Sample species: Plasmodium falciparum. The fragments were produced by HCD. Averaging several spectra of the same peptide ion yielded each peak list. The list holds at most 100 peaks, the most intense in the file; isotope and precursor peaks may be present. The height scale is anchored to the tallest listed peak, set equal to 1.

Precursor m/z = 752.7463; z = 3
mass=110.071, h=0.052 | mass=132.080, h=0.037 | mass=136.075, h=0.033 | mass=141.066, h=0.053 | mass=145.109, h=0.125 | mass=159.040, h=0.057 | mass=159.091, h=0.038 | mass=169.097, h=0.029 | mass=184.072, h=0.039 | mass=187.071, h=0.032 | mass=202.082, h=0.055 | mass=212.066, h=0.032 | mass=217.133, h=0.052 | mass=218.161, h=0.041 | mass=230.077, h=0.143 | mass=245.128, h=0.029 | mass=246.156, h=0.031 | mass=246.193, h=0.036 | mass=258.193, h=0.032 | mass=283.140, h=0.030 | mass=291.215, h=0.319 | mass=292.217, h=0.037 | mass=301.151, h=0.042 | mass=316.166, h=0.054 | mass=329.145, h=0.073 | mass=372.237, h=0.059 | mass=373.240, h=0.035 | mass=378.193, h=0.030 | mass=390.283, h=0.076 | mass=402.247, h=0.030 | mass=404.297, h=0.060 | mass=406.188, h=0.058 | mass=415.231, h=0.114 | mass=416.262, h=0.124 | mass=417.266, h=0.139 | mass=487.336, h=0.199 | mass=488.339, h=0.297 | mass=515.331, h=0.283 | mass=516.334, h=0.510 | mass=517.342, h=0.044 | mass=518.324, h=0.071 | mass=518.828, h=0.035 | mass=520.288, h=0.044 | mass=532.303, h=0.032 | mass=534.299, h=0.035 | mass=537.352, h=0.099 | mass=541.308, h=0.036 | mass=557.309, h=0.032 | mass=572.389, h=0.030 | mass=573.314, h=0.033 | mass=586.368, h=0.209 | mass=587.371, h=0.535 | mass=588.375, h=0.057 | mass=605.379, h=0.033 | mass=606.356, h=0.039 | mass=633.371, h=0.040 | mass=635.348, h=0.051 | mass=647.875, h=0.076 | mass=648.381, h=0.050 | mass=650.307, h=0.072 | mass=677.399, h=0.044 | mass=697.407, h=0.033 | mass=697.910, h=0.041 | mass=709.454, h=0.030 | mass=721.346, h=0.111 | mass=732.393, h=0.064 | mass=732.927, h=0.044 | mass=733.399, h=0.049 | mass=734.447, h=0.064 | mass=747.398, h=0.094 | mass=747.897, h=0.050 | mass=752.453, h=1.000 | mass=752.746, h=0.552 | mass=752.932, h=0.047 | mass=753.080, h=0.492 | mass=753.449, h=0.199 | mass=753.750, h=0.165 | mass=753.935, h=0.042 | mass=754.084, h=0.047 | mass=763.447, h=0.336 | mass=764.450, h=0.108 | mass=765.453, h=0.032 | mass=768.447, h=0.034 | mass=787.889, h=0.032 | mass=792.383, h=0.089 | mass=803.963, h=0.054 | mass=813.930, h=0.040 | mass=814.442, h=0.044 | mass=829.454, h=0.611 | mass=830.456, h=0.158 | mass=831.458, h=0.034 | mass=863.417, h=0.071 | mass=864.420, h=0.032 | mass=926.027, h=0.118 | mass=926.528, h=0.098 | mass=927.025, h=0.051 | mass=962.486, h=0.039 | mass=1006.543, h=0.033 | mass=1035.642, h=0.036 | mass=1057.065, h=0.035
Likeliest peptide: [iTRAQ4plex]-TC[Carbamidomethyl]PFAAAVC[Carbamidomethyl]VK[iTRAQ4plex]PEFVK[iTRAQ4plex]
Probability: 99%
Close rivals: -
PTMs: an iTRAQ 4-plex tag on the N-terminus, carbamidomethylation on C2, carbamidomethylation on C9, an iTRAQ 4-plex tag on K11 and an iTRAQ 4-plex tag on K16 | Molecular formula: C95[13C]9H166N23[15N]3O25S2 | Calculated mass: 2255.2172 Da | Explained intensity: 36% | Backbone bonds with an ion: 12 of 15 | Order not fixed by the main ion series: P3-F4, C9-V10, P12-E13
Ions assigned: tag ion 145.109 | a1 218.161 | b1 246.156 | y1 291.215 | y1 iso1 292.217 | int. PFA 316.166 | a2 378.193 | y2 390.283 | b2 406.188 | y6++ 518.324 | y6++ iso1 518.828 | int. C[Carbamidomethyl]VK[iTRAQ4plex] 532.303 | y3 537.352 | int. PFAAAV 557.309 | y8++ 647.875 | y4-H2O 648.381 | b4 650.307 | y9++ 697.407 | y9++ iso1 697.910 | b5 721.346 | y10++ 732.927 | b11++ 747.398 | b11++ iso1 747.897 | parent+++ 752.746 | parent+++ iso1 753.080 | y5 763.447 | y5 iso1 764.450 | y5 iso2 765.453 | y11++ 768.447 | b6 792.383 | y12++ 803.963 | b7 863.417 | b7 iso1 864.420 | y14++ 926.027 | y14++ iso1 926.528 | y14++ iso2 927.025 | b8 962.486 | y6 1035.642